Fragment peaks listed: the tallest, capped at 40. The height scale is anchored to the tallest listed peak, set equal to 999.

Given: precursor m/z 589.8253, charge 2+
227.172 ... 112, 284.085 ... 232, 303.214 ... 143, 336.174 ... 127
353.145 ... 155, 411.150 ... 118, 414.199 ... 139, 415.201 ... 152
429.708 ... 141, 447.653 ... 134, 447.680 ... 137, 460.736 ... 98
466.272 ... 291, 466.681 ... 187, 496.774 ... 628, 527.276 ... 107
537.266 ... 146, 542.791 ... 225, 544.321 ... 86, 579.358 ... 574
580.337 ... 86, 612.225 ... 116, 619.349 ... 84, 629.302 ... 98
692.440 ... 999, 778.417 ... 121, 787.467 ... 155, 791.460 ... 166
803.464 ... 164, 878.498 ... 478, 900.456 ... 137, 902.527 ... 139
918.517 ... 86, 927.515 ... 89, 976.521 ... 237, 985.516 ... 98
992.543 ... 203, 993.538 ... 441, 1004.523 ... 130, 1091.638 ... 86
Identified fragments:
mz,ion
227.172,internal LI
303.214,y2
466.272,y3
496.774,y7 2+
527.276,internal NE(+57.02)LI
579.358,y4
692.440,y5
878.498,y6
992.543,y7
1004.523,b8
First choice: SVNE(+57.02)LIYKR (very likely)
Calculated mass: 1177.6455 Da
Matched intensity: 46%
Bond coverage: 7 of 8
Observed mass: 1177.636 Da
Order taken from the database: S1-V2

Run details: The material is from Rattus norvegicus. Conditions of this sample: material: primary oligodendrocyte culture cells; treatment: anti-PAK1 immunoprecipitation; time: 4 days in vitro; extract: PAK1 immunoprecipitate, in-gel trypsin digest. Proteolysis: trypsin. Run on timsTOF Pro.